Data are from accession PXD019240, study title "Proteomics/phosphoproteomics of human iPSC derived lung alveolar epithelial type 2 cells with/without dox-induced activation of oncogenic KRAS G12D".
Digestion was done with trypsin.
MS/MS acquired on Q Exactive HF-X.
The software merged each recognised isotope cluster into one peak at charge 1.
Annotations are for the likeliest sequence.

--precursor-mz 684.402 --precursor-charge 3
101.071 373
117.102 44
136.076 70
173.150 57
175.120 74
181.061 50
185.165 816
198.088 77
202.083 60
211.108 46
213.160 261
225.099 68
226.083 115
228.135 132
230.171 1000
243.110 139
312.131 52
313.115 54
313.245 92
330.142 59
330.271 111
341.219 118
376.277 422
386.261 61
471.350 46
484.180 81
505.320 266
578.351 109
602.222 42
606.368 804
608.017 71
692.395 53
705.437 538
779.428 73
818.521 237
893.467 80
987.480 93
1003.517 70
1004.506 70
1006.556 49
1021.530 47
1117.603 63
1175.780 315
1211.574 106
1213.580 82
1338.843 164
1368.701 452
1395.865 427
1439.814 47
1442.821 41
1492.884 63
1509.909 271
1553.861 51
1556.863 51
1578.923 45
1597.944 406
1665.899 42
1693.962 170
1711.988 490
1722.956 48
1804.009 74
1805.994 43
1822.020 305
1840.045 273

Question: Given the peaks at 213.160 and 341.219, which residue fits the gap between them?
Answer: The step is 128.059; glutamine (Q) has residue mass 128.059 and matches it.

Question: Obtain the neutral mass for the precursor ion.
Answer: From (m/z − 1.00728) × 3 we get 2050.184 Da.

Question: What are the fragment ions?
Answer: y1 at 376.277; y2 at 505.320; y3 at 606.368; y4 at 705.437; y5 at 818.521; y6 at 1175.780; y7 at 1338.843; y8 at 1395.865; y9 at 1509.909; b2 at 213.160; b3 at 341.219; y9-NH3 at 1492.884; y10-H2O at 1578.923; y11-NH3 at 1693.962; y12-NH3 at 1822.020; a2 at 185.165; int(NS) at 202.083; int(VQ) at 228.135; int(QN) at 243.110; int(QNS-H2O) at 312.131; int(QNS) at 330.142; int(K[+229.1629]I) at 471.350; int(GYK[+229.1629]) at 578.351; int(NGYK[+229.1629]) at 692.395; imm(Q) at 101.071; imm(Y) at 136.076; intact tag at 230.171

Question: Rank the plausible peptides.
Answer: IVQNSNGYK[+229.1629]IVTEK[+229.1629]
Posterior probability: 99%